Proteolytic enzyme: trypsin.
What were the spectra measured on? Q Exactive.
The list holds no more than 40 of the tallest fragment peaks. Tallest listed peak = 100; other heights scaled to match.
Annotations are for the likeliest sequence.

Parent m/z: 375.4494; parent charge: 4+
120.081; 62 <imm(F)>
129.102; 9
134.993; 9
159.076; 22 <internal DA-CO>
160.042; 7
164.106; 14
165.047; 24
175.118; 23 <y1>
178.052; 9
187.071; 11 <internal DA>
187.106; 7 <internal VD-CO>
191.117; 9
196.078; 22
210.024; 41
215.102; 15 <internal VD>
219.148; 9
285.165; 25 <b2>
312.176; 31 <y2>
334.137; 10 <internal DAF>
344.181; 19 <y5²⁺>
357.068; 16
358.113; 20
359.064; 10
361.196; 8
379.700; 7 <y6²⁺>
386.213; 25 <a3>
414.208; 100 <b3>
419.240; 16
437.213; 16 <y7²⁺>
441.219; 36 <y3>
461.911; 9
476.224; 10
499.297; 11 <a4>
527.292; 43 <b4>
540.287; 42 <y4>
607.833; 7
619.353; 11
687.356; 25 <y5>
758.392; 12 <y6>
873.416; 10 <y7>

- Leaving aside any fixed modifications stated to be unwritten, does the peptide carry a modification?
  No, nothing to report.

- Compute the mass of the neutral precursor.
  1497.768 Da, i.e. (m/z − 1.00728) × 4.

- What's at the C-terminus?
  Arginine, symbol R.

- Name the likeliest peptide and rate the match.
    RQELVDAFVEHR, probability 99%

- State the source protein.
  Clustered mitochondria protein homolog (CLUH, O75153, Homo sapiens), residues 605 to 616; it is shared, with other genes numbering 1.